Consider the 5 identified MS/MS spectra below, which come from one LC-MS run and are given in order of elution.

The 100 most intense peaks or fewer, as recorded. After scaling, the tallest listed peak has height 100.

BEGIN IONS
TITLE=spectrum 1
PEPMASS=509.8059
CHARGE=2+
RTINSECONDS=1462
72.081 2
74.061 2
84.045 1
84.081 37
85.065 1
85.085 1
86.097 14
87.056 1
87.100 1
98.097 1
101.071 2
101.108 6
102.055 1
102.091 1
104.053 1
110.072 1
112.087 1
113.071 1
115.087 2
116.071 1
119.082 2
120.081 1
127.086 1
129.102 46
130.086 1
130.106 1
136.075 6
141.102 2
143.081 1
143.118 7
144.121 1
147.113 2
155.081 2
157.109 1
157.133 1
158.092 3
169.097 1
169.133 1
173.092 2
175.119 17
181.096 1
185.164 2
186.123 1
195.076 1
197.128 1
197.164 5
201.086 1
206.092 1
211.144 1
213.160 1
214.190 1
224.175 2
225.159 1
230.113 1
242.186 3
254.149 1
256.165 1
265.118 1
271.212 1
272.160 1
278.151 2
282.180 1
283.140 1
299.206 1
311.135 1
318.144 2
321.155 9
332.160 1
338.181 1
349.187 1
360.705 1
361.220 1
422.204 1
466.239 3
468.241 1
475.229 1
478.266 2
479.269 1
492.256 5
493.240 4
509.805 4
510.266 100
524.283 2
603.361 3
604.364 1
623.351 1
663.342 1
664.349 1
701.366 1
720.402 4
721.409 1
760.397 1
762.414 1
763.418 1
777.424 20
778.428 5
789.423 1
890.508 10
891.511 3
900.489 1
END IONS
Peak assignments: [(175.119, "y_1+"), (361.220, "y_3+"), (524.283, "y_4+"), (623.351, "y_5+"), (720.402, "y_6+"), (360.705, "y_6++"), (777.424, "y_7+"), (890.508, "y_8+"), (242.186, "b_2+"), (299.206, "b_3+"), (157.109, "y_1-H2O+"), (158.092, "y_1-NH3+"), (760.397, "y_7-NH3+"), (224.175, "b_2-H2O+"), (225.159, "b_2-NH3+"), (282.180, "b_3-NH3+"), (101.108, "a_1+"), (214.190, "a_2+"), (271.212, "a_3+"), (509.805, "precursor++"), (254.149, "int. GPV"), (72.081, "imm(V)"), (84.081, "imm(K-NH3)"), (86.097, "imm(L/I)"), (112.087, "imm(R-NH3)"), (136.075, "imm(Y)"), (85.085, "imm(K-NH3) 13C"), (87.100, "imm(L/I) 13C"), (721.409, "y_6+ 13C"), (778.428, "y_7+ 13C"), (891.511, "y_8+ 13C")]
Best hit: KLGPVYSVR
Estimated confidence: almost certain
Lower-ranked matches: none
Modifications: none
Formula: C47H79N13O12
Monoisotopic mass: 1017.5971 Da
Mass error: +0.1 ppm
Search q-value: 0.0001
Protein: Uncharacterized protein YggE (yggE, P0ADS7)
Protein's organism: Escherichia coli

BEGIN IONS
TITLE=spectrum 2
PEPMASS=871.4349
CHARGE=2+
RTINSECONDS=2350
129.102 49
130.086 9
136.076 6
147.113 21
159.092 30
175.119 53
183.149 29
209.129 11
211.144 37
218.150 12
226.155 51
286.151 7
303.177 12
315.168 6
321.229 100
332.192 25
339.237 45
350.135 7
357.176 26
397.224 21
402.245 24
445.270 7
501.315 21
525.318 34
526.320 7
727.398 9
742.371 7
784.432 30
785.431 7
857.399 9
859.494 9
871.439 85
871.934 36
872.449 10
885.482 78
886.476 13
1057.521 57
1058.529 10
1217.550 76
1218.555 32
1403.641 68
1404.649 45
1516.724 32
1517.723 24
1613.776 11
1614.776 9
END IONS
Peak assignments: [(175.119, "y_1+"), (303.177, "y_2+"), (402.245, "y_3+"), (501.315, "y_4+"), (784.432, "y_7+"), (885.482, "y_8+"), (1057.521, "y_10+"), (1217.550, "y_11+"), (1403.641, "y_12+"), (1516.724, "y_13+"), (1613.776, "y_14+"), (226.155, "b_2+"), (339.237, "b_3+"), (525.318, "b_4+"), (742.371, "b_6+"), (857.399, "b_7+"), (286.151, "y_2-NH3+"), (209.129, "b_2-NH3+"), (321.229, "b_3-H2O+"), (871.439, "precursor++"), (183.149, "int. PL-CO"), (211.144, "int. PL"), (397.224, "int. PLW"), (159.092, "imm(W)"), (526.320, "b_4+ 13C"), (785.431, "y_7+ 13C"), (871.934, "precursor++ 13C"), (1058.529, "y_10+ 13C"), (1218.555, "y_11+ 13C"), (1404.649, "y_12+ 13C"), (1517.723, "y_13+ 13C"), (1614.776, "y_14+ 13C")]
Best hit: KPLWC[Carbamidomethyl]GDTGPEVVQR
Estimated confidence: almost certain
Lower-ranked matches: none
Modifications: carbamidomethylation on C5
Formula: C76H120N22O23S
Monoisotopic mass: 1740.8617 Da
Mass error: -3.7 ppm
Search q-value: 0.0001
Protein: GTP cyclohydrolase 1 type 2 homolog (ybgI, P0AFP8)
Protein's organism: Escherichia coli

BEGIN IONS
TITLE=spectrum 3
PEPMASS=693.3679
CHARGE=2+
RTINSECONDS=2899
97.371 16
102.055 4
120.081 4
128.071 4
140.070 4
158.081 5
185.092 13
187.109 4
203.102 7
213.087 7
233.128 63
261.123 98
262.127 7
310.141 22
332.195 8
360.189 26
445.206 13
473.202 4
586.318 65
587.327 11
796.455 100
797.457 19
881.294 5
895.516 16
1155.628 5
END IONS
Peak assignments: [(586.318, "y_6+"), (796.455, "y_8+"), (895.516, "y_9+"), (1155.628, "y_11+"), (213.087, "b_2-H2O+"), (310.141, "b_3-H2O+"), (473.202, "b_4-H2O+"), (102.055, "a_1+"), (203.102, "a_2+"), (233.128, "int. PY-CO"), (261.123, "int. PY"), (360.189, "int. PYV"), (262.127, "int. PY 13C"), (587.327, "y_6+ 13C"), (797.457, "y_8+ 13C")]
Best hit: ETPYVPIPEGGVK
Estimated confidence: highly likely
Lower-ranked matches: none
Modifications: none
Formula: C64H100N14O20
Monoisotopic mass: 1384.7238 Da
Mass error: -1.9 ppm
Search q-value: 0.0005
Protein: Pyruvate/proton symporter BtsT (btsT, P39396)
Protein's organism: Escherichia coli

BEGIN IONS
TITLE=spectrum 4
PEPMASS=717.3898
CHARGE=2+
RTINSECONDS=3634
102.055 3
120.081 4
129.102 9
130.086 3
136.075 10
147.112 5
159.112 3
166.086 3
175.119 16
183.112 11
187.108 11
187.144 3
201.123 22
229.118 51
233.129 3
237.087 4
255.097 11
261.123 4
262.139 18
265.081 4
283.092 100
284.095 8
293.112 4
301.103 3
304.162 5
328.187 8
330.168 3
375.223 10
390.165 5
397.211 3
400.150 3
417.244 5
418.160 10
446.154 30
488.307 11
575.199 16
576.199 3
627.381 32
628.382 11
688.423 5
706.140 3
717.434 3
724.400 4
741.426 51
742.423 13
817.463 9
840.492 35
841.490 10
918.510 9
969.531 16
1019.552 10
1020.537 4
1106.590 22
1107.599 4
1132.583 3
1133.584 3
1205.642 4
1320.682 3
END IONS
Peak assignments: [(147.112, "y_1+"), (262.139, "y_2+"), (375.223, "y_3+"), (488.307, "y_4+"), (688.423, "y_6+"), (817.463, "y_7+"), (918.510, "y_8+"), (1019.552, "y_9+"), (1106.590, "y_10+"), (1320.682, "y_12+"), (229.118, "b_2+"), (328.187, "b_3+"), (129.102, "y_1-H2O+"), (130.086, "y_1-NH3+"), (397.211, "b_4-H2O+"), (201.123, "a_2+"), (330.168, "int. ESL"), (102.055, "imm(E)"), (1107.599, "y_10+ 13C")]
Best hit: LDVSTTESLLIDK
Estimated confidence: almost certain
Lower-ranked matches: none
Modifications: none
Formula: C62H108N14O24
Monoisotopic mass: 1432.7661 Da
Mass error: -0.7 ppm
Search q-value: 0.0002
Protein: Catalase-peroxidase 1 (katG1, Q7A978)
Protein's organism: Escherichia coli

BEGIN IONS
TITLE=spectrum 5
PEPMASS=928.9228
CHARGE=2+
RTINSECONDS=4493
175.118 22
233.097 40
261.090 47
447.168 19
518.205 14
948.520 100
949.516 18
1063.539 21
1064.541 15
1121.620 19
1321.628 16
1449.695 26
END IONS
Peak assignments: [(175.118, "y_1+"), (948.520, "y_8+"), (1063.539, "y_9+"), (1321.628, "y_11+"), (1449.695, "y_13+"), (261.090, "b_2+"), (447.168, "b_4-H2O+"), (518.205, "b_5-H2O+"), (233.097, "a_2+"), (949.516, "y_8+ 13C"), (1064.541, "y_9+ 13C")]
Best hit: EMFGAEEDPFSVLTER
Estimated confidence: highly likely
Lower-ranked matches: none
Modifications: none
Formula: C81H121N19O29S
Monoisotopic mass: 1855.8298 Da
Mass error: +0.7 ppm
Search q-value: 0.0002
Protein: Nitrate/nitrite response regulator protein NarP (narP, P31802)
Protein's organism: Escherichia coli

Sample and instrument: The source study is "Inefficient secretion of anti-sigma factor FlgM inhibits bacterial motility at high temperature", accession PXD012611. This one is from Escherichia coli. Experimental condition: run type: fraction series; material: cells; pool: peptides of all growth temperatures (37°C and 42°C); extract: high pH reversed-phase peptide fraction. The enzyme used for digestion was trypsin. Instrument of acquisition: Q Exactive.